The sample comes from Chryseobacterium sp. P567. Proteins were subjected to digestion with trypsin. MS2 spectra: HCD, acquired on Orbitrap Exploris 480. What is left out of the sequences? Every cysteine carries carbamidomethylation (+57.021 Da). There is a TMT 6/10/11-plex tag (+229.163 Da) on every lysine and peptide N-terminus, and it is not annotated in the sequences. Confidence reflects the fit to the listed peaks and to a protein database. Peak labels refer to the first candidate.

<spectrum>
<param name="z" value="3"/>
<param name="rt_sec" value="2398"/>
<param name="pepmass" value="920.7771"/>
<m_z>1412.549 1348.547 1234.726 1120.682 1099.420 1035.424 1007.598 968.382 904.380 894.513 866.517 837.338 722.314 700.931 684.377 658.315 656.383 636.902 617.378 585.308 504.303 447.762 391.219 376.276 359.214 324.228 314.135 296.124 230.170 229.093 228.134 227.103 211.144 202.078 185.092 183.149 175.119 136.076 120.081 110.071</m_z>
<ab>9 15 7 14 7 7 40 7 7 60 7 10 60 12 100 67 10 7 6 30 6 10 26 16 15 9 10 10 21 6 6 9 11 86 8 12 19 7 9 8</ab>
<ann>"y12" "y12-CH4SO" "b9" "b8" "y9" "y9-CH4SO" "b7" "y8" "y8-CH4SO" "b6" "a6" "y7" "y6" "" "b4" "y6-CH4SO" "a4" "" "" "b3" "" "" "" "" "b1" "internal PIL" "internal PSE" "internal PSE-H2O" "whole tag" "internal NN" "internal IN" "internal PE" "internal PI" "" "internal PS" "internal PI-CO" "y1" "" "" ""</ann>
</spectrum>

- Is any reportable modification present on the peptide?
  The answer is yes: oxidation on M20.

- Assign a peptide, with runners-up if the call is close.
  EPEVPILINNPSEMMDPSTM[+15.9949]DR (0.99)

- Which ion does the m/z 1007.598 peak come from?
  m/z 1007.598, ion b7, the first 7 residues (EPEVPIL), charge 1+.